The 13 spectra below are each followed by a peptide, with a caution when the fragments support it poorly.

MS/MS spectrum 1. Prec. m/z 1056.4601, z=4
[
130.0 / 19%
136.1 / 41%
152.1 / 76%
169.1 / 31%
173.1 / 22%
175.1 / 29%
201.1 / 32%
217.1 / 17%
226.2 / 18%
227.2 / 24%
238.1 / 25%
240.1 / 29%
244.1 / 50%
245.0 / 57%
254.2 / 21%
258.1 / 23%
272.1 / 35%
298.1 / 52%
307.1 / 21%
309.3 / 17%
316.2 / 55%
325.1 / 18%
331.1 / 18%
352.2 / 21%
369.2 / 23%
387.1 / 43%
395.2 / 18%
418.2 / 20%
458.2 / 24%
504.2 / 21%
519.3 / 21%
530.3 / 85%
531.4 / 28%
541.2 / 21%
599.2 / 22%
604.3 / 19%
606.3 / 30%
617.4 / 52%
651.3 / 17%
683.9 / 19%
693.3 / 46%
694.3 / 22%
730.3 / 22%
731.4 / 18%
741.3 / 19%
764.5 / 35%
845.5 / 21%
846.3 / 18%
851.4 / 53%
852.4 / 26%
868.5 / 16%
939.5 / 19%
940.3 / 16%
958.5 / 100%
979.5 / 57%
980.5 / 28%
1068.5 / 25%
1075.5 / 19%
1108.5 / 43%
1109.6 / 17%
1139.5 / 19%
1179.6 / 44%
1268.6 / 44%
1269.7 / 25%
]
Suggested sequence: no reliable match

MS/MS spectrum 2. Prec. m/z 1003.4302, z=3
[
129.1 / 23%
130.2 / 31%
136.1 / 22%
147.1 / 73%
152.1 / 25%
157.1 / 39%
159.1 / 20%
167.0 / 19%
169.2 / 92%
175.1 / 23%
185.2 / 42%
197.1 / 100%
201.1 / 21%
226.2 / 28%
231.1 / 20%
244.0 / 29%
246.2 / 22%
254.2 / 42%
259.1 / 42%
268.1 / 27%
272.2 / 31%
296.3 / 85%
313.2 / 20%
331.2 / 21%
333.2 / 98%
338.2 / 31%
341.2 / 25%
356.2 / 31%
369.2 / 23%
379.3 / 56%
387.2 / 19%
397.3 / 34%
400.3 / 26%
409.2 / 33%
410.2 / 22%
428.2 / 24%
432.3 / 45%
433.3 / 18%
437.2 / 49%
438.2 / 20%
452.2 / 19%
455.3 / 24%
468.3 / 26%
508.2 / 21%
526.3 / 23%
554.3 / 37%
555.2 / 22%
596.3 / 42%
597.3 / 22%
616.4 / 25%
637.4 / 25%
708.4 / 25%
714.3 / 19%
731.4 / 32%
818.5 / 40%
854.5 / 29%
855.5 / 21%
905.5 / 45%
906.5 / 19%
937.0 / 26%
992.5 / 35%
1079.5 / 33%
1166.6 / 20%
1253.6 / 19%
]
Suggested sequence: EEPVVTAQPSPSSSSSSSSSSSSDS(+79.97)DVSVK (probable, 90%)
Mods: phosphorylation on S25 | Monoisotopic mass: 3007.2667 Da | Error: +0.7 ppm | Species: Mus musculus
Interpreted peaks: [(129.1, "y1-18"), (147.1, "y1"), (167.0, "y3^2"), (231.1, "a2"), (246.2, "y2"), (259.1, "b2"), (333.2, "y3"), (338.2, "b3-18"), (356.2, "b3"), (432.3, "y4"), (433.3, "y4 13C"), (437.2, "b4-18"), (438.2, "b4-18 13C"), (455.3, "b4"), (526.3, "a5"), (554.3, "b5"), (616.4, "y6-98"), (637.4, "b6-18"), (708.4, "b7-18"), (714.3, "y6"), (731.4, "y7-98"), (818.5, "y8-98"), (854.5, "b8"), (905.5, "y9-98"), (906.5, "y9-98 13C"), (937.0, "y20-98^2"), (992.5, "y10-98"), (1079.5, "y11-98"), (1166.6, "y12-98"), (1253.6, "y13-98")]

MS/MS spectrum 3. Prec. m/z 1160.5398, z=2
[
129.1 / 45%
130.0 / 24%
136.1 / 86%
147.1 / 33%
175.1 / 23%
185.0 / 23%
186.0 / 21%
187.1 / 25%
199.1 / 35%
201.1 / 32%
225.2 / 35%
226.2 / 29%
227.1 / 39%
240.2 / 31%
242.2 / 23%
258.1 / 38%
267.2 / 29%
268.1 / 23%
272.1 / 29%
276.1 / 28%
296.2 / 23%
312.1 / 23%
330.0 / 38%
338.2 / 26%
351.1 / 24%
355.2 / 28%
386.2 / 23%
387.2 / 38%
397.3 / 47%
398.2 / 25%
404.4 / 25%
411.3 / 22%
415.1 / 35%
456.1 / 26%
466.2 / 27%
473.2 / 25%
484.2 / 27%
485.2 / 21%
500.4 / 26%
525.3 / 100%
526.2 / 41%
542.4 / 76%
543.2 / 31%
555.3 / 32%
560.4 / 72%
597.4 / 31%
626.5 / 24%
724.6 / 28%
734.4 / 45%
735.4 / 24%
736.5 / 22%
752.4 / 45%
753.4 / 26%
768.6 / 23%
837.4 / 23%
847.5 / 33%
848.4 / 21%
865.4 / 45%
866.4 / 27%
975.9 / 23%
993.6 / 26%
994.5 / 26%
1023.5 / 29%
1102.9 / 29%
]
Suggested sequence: EGLDISHLQGQEELLSS(+79.97)QEK (likely, 70%) / EGLDISHLQGQEELLS(+79.97)SQEK (unlikely, 25%)
The peaks do not settle the modification site.
Species: Mus musculus
Interpreted peaks (top candidate): [(129.1, "y1-18"), (147.1, "y1"), (187.1, "b2"), (272.1, "a3"), (276.1, "y2"), (386.2, "y3-18"), (387.2, "a4 or y3-17"), (397.3, "b4-18"), (404.4, "y3"), (415.1, "b4"), (473.2, "y4-98"), (500.4, "a5"), (560.4, "y5-98"), (597.4, "b6-18"), (734.4, "b7-18"), (735.4, "b7-18 13C"), (752.4, "b7"), (753.4, "b7 13C"), (837.4, "a8"), (847.5, "b8-18"), (848.4, "b8-18 13C"), (865.4, "b8"), (866.4, "b8 13C"), (993.6, "b9")]

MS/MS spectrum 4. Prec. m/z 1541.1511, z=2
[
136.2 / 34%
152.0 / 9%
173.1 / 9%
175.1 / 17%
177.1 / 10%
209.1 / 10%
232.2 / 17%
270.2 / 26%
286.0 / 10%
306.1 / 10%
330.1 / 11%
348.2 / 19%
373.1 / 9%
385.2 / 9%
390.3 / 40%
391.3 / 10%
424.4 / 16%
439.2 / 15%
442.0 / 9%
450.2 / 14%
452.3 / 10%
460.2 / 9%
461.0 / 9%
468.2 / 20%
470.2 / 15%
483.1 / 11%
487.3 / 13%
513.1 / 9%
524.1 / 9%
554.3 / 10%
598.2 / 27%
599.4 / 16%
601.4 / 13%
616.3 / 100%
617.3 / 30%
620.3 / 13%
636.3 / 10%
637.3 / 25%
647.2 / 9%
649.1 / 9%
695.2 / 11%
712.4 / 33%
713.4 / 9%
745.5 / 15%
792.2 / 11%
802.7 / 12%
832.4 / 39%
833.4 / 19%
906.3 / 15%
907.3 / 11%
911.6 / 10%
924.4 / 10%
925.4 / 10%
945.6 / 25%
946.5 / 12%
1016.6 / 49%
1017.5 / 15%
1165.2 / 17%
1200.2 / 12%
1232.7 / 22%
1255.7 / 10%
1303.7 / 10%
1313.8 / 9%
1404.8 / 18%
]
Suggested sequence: unidentified

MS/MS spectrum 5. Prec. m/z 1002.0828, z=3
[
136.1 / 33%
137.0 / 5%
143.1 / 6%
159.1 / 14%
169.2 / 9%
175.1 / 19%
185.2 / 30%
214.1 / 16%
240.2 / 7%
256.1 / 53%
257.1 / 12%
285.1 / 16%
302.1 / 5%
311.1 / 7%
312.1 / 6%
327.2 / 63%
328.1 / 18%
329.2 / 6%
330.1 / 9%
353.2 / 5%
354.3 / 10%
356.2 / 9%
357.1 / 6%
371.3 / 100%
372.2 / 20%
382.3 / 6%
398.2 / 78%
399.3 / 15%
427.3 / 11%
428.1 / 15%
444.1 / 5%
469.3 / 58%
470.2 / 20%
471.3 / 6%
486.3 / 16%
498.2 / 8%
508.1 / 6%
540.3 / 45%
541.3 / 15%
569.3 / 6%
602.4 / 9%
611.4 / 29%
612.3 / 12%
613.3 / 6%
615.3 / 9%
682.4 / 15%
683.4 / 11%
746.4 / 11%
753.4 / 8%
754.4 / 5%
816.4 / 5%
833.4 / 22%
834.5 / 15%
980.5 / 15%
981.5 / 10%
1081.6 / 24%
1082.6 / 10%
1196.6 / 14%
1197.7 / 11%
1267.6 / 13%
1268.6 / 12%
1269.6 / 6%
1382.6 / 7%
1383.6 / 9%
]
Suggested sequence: (+42.01)-AAAAAAAAAAAAGDSDS(+79.97)WDADTFSMEDPVR (possible, 60%) / (+42.01)-AAAAAAAAAAAAGDS(+79.97)DSWDADTFSMEDPVR (unlikely, 35%)
The peaks do not settle the modification site.
Species: Mus musculus
Interpreted peaks (top candidate): [(159.1, "immonium W"), (175.1, "y1"), (185.2, "b2"), (256.1, "b3"), (327.2, "b4"), (353.2, "y3-18"), (354.3, "y3-17"), (371.3, "y3"), (372.2, "y3 13C"), (398.2, "b5"), (399.3, "b5 13C"), (469.3, "b6"), (470.2, "b6 13C"), (486.3, "y4"), (540.3, "b7"), (541.3, "b7 13C"), (611.4, "b8"), (612.3, "b8 13C"), (615.3, "y5"), (682.4, "b9"), (746.4, "y6"), (753.4, "b10"), (754.4, "b10 13C"), (816.4, "y7-17"), (833.4, "y7"), (834.5, "y7 13C"), (980.5, "y8"), (981.5, "y8 13C"), (1081.6, "y9"), (1082.6, "y9 13C"), (1196.6, "y10"), (1267.6, "y11"), (1269.6, "b16"), (1382.6, "y12")]

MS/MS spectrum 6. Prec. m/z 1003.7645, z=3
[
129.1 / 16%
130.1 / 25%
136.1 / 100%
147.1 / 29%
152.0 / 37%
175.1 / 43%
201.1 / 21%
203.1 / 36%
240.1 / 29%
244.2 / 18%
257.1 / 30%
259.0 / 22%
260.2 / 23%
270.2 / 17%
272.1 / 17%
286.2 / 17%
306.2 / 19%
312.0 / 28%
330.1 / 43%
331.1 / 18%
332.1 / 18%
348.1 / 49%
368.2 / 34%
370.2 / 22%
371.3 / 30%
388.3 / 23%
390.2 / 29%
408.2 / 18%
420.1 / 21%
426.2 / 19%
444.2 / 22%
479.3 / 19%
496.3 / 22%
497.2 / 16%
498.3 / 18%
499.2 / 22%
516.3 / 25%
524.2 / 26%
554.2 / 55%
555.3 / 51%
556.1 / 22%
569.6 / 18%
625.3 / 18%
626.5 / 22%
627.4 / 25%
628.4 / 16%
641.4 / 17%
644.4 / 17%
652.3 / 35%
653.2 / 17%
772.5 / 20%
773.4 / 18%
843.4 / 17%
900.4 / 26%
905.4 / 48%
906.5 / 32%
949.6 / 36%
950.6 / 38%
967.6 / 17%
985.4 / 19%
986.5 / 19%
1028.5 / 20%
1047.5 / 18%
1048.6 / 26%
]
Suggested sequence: no peptide assigned

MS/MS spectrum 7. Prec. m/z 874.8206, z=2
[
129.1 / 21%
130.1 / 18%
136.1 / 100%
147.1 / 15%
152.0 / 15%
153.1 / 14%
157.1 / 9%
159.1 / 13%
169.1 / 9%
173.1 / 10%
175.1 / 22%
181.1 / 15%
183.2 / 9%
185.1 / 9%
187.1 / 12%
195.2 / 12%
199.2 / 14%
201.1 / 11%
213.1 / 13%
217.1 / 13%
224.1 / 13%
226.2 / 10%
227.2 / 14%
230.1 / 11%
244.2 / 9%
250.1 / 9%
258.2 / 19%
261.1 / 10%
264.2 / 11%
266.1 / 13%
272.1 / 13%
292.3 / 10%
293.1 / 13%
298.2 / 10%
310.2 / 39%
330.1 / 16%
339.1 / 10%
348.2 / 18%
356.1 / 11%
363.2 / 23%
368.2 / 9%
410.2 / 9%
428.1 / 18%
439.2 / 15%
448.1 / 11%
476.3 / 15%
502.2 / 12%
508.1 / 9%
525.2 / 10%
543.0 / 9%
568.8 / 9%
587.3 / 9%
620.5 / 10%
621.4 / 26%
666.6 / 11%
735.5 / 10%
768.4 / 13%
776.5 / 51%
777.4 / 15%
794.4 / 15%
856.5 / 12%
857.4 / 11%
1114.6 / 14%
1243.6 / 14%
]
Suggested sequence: T(+79.97)PEEGGYS(+79.97)YEISEK (confident, 98%)
Mods: phosphorylation on T1 and phosphorylation on S8 | Monoisotopic mass: 1747.6267 Da | Error: -0.0 ppm | Species: Mus musculus
Interpreted peaks: [(129.1, "y1-18"), (136.1, "immonium Y"), (147.1, "y1"), (181.1, "b2-98"), (258.2, "y2-18"), (261.1, "b2-18"), (310.2, "b3-98"), (363.2, "y3"), (439.2, "b4-98"), (476.3, "y4"), (587.3, "y5-18"), (768.4, "y6"), (1114.6, "y10-98"), (1243.6, "y11-98")]

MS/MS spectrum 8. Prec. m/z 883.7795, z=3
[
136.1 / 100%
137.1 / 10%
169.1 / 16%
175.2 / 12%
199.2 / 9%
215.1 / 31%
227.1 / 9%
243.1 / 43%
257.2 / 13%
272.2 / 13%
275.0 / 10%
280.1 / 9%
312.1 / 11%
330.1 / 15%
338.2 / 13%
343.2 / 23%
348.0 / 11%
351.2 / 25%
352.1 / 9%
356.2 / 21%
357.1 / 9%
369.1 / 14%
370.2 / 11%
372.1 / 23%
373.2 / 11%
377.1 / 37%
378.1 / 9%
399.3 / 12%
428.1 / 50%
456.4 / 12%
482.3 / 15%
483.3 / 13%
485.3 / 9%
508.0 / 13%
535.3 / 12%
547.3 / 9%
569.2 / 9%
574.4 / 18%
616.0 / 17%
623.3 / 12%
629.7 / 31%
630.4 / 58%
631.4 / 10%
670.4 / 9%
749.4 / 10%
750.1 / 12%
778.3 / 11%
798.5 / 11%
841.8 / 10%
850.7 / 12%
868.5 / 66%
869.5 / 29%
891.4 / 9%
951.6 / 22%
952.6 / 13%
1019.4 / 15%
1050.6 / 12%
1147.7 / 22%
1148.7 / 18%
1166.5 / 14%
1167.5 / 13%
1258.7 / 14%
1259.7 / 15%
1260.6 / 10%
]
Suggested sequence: ELILSSEPS(+79.97)PAVTPVT(+79.97)PTTLIAPR (possible, 45%) / ELILSSEPSPAVT(+79.97)PVT(+79.97)PTTLIAPR (possible, 40%)
The peaks do not settle the modification site.
Species: Mus musculus
Interpreted peaks (top candidate): [(175.2, "y1"), (215.1, "a2"), (243.1, "b2"), (272.2, "y2"), (338.2, "b3-18"), (343.2, "y3"), (356.2, "b3"), (456.4, "y4"), (623.3, "y11^2"), (670.4, "y6"), (868.5, "y8"), (951.6, "y9-98"), (952.6, "y9-98 13C"), (1050.6, "y10-98"), (1147.7, "y11-98 or y21^2"), (1148.7, "y10")]

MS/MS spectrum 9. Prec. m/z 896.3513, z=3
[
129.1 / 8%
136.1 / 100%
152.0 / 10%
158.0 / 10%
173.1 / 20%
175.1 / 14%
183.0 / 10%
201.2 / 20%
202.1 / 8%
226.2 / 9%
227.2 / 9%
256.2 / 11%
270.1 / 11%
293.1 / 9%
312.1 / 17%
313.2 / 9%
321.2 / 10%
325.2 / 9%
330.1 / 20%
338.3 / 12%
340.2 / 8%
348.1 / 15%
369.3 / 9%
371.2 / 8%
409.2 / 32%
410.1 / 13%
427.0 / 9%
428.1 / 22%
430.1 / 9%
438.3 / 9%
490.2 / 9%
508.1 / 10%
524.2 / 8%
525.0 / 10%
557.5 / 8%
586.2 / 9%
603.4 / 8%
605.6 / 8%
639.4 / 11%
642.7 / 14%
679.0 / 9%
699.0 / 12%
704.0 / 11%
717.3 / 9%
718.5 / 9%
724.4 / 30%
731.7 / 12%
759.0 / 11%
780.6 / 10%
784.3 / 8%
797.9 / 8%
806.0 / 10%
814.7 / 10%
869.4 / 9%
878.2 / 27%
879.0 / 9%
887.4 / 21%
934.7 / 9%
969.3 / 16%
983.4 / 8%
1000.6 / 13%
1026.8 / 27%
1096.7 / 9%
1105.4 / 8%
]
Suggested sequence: not identified

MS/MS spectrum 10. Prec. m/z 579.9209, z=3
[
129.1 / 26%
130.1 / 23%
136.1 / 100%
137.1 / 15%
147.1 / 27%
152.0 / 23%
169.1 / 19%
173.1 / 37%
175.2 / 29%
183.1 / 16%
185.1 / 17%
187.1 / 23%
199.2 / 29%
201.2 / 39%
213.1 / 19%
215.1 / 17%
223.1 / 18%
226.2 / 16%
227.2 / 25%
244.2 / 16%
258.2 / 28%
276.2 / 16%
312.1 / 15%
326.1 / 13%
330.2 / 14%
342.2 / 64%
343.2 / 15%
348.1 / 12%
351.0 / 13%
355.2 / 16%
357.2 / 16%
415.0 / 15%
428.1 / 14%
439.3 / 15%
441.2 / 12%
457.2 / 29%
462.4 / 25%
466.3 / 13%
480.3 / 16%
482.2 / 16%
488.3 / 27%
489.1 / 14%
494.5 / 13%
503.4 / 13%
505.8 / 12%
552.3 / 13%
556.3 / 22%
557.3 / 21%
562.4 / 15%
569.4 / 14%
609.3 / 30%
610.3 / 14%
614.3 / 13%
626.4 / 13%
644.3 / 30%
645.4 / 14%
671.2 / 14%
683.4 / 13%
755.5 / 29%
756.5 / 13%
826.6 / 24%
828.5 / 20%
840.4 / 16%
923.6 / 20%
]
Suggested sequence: LLDPEDVDVSS(+79.97)PDEK (probable, 90%) / LLDPEDVDVS(+79.97)SPDEK (unlikely, 10%)
The peaks do not settle the modification site.
Mods: phosphorylation on S11 | Monoisotopic mass: 1736.7394 Da | Error: +0.9 ppm | Species: Mus musculus
Interpreted peaks (top candidate): [(129.1, "y1-18"), (147.1, "y1"), (199.2, "a2"), (227.2, "b2"), (258.2, "y2-18"), (276.2, "y2"), (342.2, "b3"), (439.3, "b4"), (488.3, "y4"), (644.3, "y6-98"), (645.4, "y6-98 13C"), (683.4, "b6")]

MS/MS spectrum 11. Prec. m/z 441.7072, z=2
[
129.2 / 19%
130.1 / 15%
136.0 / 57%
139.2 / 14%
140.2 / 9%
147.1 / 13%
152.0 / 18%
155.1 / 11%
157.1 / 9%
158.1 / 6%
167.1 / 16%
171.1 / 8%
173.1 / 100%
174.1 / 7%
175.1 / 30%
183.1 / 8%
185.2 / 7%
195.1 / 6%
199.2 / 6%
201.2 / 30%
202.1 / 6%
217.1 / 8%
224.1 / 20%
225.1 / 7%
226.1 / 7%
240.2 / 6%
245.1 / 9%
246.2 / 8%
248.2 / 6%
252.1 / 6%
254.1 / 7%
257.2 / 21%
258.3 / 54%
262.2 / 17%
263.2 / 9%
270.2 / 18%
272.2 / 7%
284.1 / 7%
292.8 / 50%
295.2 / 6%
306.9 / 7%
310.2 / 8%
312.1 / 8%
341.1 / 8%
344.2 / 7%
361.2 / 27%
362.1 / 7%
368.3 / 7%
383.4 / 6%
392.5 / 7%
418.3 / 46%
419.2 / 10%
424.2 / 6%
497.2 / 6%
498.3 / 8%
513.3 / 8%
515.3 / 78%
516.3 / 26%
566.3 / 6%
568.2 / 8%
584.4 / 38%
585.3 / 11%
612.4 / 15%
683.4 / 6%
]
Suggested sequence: SLS(+79.97)PGVSR (probable, 95%)
Mods: phosphorylation on S3 | Monoisotopic mass: 881.4008 Da | Error: -1.1 ppm | Species: Mus musculus
Interpreted peaks: [(157.1, "y1-18"), (173.1, "a2"), (175.1, "y1"), (183.1, "b2-18"), (201.2, "b2"), (245.1, "y2-17"), (258.3, "y5^2"), (262.2, "y2"), (270.2, "b3-98"), (292.8, "y6-98^2"), (344.2, "y3-17"), (361.2, "y3"), (362.1, "y3 13C"), (368.3, "b3"), (418.3, "y4"), (419.2, "y4 13C"), (424.2, "b5-98"), (497.2, "y5-18"), (498.3, "y5-17"), (515.3, "y5"), (516.3, "y5 13C"), (584.4, "y6-98"), (585.3, "y6-98 13C")]

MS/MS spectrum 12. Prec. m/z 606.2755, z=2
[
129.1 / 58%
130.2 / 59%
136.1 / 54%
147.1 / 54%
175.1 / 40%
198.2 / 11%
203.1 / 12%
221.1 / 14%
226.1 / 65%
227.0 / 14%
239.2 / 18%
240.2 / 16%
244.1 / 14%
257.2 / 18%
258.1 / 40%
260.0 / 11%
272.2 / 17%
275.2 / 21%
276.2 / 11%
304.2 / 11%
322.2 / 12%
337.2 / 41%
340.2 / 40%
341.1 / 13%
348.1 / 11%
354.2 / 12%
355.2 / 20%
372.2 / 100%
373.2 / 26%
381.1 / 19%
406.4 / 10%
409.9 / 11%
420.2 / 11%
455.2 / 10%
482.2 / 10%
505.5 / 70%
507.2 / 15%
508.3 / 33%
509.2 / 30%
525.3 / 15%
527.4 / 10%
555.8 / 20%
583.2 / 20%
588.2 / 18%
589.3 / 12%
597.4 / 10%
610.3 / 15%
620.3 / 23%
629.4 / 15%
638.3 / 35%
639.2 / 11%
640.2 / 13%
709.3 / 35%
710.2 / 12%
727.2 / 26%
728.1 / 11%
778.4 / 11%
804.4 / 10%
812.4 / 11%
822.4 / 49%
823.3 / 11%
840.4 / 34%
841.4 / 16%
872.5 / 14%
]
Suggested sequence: TTHY(+79.97)GSLPQK (confident, 99%)
Mods: phosphorylation on Y4 | Monoisotopic mass: 1210.5384 Da | Error: -1.6 ppm | Species: Mus musculus
Interpreted peaks: [(129.1, "y1-18"), (147.1, "y1"), (175.1, "a2"), (203.1, "b2"), (257.2, "y2-18"), (275.2, "y2"), (322.2, "b3-18"), (340.2, "b3"), (354.2, "y3-18"), (355.2, "y3-17"), (372.2, "y3"), (373.2, "y3 13C"), (505.5, "y8^2"), (555.8, "y9^2"), (583.2, "b4"), (597.4, "parent-18^2"), (629.4, "y6"), (640.2, "b5"), (727.2, "b6"), (728.1, "b6 13C"), (812.4, "a7"), (822.4, "b7-18"), (823.3, "b7-18 13C"), (840.4, "b7"), (841.4, "b7 13C"), (872.5, "y7")]

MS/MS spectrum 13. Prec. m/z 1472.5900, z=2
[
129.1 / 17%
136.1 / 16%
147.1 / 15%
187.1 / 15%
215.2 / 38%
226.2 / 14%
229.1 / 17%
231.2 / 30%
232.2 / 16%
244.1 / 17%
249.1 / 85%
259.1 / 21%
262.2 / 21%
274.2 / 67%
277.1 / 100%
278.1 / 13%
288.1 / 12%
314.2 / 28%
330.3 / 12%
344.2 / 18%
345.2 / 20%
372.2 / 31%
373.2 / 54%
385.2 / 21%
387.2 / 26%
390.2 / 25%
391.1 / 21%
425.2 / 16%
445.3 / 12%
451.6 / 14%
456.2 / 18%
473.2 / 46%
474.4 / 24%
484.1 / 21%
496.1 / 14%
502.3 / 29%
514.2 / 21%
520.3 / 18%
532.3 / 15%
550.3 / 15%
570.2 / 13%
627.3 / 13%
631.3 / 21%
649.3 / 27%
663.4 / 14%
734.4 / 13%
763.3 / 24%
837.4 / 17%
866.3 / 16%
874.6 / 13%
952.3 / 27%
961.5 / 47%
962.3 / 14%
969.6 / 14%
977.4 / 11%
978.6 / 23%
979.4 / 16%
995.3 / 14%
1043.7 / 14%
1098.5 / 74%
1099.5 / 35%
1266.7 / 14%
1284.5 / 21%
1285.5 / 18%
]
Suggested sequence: no confident match

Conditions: The sample comes from Mus musculus. MS used: Orbitrap Fusion Lumos. MS2 resolution: low (0.5 m/z tolerance).